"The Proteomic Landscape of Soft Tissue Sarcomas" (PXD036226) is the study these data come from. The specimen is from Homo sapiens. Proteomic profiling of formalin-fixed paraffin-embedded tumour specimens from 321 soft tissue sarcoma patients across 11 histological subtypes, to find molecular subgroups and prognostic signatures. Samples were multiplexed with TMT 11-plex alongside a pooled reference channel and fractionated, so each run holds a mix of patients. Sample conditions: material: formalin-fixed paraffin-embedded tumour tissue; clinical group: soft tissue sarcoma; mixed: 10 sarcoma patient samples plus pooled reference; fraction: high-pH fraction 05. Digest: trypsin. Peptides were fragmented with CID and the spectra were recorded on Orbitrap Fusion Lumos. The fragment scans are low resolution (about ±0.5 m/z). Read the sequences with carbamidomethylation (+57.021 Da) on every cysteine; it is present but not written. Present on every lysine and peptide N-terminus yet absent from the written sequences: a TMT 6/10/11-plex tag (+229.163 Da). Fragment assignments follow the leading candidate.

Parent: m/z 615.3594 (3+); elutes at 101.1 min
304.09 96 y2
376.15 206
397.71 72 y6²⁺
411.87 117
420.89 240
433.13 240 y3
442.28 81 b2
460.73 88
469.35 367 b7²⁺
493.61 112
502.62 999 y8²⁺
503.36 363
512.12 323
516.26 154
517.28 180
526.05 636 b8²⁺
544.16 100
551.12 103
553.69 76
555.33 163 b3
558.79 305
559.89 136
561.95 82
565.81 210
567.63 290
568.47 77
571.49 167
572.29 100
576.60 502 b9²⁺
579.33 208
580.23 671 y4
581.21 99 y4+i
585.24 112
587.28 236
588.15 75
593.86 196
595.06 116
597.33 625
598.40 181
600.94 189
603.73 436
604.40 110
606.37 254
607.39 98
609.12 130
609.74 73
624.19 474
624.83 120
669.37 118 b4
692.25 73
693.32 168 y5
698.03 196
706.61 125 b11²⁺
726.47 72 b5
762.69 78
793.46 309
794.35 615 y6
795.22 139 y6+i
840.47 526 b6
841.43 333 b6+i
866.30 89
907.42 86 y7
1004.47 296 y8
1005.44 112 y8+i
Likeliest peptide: LVINGNPITIFQ(+0.98)ER [98%]
Theoretical neutral mass: 1843.0406 Da | Matched intensity: 45% | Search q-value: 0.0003 | From protein: Glyceraldehyde-3-phosphate dehydrogenase (GAPDH, P04406) | Species: Homo sapiens | Measured neutral mass: 1843.056 Da | Order not fixed by the main ion series: L1-V2, E13-R14